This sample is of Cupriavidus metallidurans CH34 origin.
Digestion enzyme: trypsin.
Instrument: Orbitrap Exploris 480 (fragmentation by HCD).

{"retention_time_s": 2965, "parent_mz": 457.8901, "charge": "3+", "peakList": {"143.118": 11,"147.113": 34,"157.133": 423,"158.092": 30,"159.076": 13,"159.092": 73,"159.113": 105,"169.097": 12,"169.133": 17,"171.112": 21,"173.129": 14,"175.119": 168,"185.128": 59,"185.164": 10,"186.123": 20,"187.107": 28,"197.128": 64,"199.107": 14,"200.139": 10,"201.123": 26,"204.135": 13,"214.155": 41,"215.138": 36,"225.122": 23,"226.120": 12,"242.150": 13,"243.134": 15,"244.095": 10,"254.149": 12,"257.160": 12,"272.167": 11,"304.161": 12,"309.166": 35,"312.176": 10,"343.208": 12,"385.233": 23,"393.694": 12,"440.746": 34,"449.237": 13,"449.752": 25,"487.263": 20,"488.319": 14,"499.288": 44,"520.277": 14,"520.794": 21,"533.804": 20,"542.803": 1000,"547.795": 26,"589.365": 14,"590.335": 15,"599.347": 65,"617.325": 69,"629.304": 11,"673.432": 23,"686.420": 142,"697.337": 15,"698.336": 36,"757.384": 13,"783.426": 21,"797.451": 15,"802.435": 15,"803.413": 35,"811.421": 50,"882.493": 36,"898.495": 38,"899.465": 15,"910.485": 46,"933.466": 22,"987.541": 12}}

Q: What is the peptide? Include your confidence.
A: {"(-17.03)-QIDTGAWPAHHR": 0.99}

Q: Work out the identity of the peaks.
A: y1-NH3 = 158.092, Imm-W = 159.092, y1 = 175.119, a2 = 197.128, b2 = 225.122, y5²⁺ = 309.166, y2 = 312.176, y6-NH3²⁺ = 393.694, y3 = 449.237, y4 = 520.277, y5 = 617.325, y6 = 803.413

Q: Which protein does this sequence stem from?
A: Histidine utilization repressor (hutC, Q1LD65), residues 32 to 43.

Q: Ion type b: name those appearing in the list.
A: b2.